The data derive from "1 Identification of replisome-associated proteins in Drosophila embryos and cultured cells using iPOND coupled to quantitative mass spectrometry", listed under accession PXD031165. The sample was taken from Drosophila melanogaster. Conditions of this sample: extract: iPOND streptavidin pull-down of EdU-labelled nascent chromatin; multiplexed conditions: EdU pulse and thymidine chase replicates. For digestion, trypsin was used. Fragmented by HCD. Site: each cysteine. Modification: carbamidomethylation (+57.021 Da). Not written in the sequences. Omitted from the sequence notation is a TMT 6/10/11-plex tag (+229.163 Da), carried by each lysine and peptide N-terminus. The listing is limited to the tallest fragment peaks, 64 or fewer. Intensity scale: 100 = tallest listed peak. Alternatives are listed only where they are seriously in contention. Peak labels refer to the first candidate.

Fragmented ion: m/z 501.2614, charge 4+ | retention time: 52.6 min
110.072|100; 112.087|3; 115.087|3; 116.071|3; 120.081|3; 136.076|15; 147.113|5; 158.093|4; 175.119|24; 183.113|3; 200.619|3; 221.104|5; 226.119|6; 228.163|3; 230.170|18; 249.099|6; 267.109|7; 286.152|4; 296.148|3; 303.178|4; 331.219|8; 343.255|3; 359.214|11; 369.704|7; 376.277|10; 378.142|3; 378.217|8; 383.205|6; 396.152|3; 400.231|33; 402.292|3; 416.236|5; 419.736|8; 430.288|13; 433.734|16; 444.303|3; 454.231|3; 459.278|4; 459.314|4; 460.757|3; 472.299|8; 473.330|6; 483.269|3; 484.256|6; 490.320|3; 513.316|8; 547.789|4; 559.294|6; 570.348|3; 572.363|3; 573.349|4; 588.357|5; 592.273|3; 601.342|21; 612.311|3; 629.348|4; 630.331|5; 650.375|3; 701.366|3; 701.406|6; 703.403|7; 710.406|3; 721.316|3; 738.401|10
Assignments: 175.12 is y1; 303.18 is y2; 400.23 is y3; 200.62 is y3++; 513.32 is y4; 650.38 is y5; 359.21 is b1; 472.30 is b2; 601.34 is b3; 738.40 is b4; 369.70 is b4++; 433.73 is b5++; 483.27 is b6++; 547.79 is b7++; 612.31 is b8++; 158.09 is y1-NH3; 286.15 is y2-NH3; 383.21 is y3-NH3; 331.22 is a1; 444.30 is a2; 573.35 is a3; 710.41 is a4; 226.12 is internal PQ; 249.10 is internal EH-H2O; 267.11 is internal EH; 378.14 is internal EEH-H2O; 396.15 is internal EEH; 110.07 is imm H; 112.09 is imm R-NH3; 230.17 is cleaved tag
Peptide call: EIEHQVEEEHLPQR
Probability: 99%
PTMs: only the fixed ones | Formula: C83[13C]4H137N24[15N]O29 | Mass error: +2.3 ppm | Explained intensity: 66% | Bond coverage: 13 of 13 | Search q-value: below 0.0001 | Protein: Transmembrane protein 126 (Tmem126, Q9VLM7) | Protein positions: 207-220 | Residues the ladder does not order: none